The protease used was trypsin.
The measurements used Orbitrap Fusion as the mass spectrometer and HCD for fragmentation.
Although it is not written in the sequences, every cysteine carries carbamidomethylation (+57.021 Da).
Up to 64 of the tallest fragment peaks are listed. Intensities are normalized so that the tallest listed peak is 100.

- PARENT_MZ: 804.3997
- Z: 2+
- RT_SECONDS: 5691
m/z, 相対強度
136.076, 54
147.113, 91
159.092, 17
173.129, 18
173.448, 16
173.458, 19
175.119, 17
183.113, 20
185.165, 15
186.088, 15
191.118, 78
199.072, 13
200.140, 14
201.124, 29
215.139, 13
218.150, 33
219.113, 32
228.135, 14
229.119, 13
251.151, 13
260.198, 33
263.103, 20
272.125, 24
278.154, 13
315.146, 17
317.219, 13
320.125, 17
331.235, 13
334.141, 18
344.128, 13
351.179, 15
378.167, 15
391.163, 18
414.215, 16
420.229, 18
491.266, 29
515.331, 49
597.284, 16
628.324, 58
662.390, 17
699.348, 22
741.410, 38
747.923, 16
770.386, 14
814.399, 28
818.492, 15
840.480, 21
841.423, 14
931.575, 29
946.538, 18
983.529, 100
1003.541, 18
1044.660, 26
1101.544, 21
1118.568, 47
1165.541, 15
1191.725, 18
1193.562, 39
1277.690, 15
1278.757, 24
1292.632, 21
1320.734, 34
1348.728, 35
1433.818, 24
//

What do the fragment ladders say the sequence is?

The uncharged mass of the precursor at m/z 804.3997 (2+) is 1606.785 Da.

y ladder from the C-terminus, baseline water + proton = 19.018:
y1 147.113: +128.095 = K
y2 278.154: +131.041 = M
y4 420.229: +142.075 = a gap consistent with A + A
y5 491.266: +71.037 = A
y6 628.324: +137.058 = H
y7 741.410: +113.086 = L/I
y8 840.480: +99.070 = V
y9 1003.541: +163.061 = Y
y10 1118.568: +115.027 = D
MH+ - last y ion: 489.22 = a gap, left open

The b ions, taken from the N-terminus, build up from a proton (1.007):
b2 219.113: +218.106 = tentatively A + F, order unknown
b3 334.141: +115.028 = D
b4 391.163: +57.022 = G

b 391.163 plus y 1118.568 differs from the neutral mass plus two protons by 99.07 = V

These steps get as far as {218.106}DGVDYVLHA{142.075}MK, leaving the gaps open. Mass does not tell L from I, so L stands for either.

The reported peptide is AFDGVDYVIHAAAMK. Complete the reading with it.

The gap of 218.106 is AF, calculated 218.106.
The gap of 142.075 is AA, calculated 142.074.
Its calculated mass is 1606.781 Da, and the precursor gives 1606.785.

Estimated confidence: confident
Identified fragments:
136.08	imm. Y
147.11	y1
191.12	a2
219.11	b2
272.13	DGV internal
278.15	y2
320.13	FDG internal
334.14	b3
351.18	HAAA internal
378.17	VDY internal
391.16	b4
420.23	y4
491.27	y5
628.32	y6
741.41	y7
840.48	y8
1003.54	y9
1101.54	y10-17
1118.57	y10
Probable second peptide in the scan: LSESFILRPYAALK [z=2] - b2 201.12, y2 260.20, y3 331.24, y6 662.39, y7 818.49, y8 931.58, b8 946.54, y9 1044.66, y10 1191.73, b11 1277.69, y11 1278.76, b12 1348.73